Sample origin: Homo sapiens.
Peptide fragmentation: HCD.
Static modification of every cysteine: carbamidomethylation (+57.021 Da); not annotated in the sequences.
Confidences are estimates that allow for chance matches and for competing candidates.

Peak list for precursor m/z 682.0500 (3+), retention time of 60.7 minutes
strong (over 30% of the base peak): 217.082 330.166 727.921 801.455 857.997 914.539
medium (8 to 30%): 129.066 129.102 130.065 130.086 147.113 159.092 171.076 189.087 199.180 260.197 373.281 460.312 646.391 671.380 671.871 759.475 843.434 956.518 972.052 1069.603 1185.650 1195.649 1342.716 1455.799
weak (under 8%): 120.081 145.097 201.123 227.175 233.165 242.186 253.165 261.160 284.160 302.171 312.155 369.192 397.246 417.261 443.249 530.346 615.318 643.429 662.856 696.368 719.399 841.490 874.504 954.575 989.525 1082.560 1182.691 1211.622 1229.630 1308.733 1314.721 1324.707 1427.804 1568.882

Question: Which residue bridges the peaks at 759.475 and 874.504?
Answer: The peaks are 115.029 apart, matching aspartate (D) with residue mass 115.027.

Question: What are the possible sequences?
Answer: TDILFLRPVDDIWSLLK - 90%

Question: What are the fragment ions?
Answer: 120.081: immonium F, 129.102: y1-H2O, 130.086: y1-NH3, 147.113: y1, 159.092: immonium W, 189.087: a2, 199.180: internal IL-CO, 201.123: internal SL, 217.082: b2, 227.175: internal IL, 233.165: internal LF-CO, 242.186: y2-H2O, 260.197: y2, 261.160: internal LF, 302.171: a3, 312.155: b3-H2O, 330.166: b3, 373.281: y3, 417.261: internal FLR, 443.249: b4, 460.312: y4, 530.346: internal LFLR, 646.391: y5, 671.380: y11^2, 727.921: y12^2, 759.475: y6, 801.455: y13^2, 841.490: b7-H2O, 857.997: y14^2, 874.504: y7, 914.539: y15^2, 972.052: y16^2, 989.525: y8, 1185.650: y10

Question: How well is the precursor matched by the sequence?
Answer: The calculated m/z is 682.0541, so the error is -6.0 ppm.

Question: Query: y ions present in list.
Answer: y1, y2, y3, y4, y5, y6, y7, y8, y10, y11, y12, y13, y14, y15 and y16.

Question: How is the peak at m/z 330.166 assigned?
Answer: m/z 330.166 is labelled b3, which refers to the first 3 residues (TDI), charge 1+.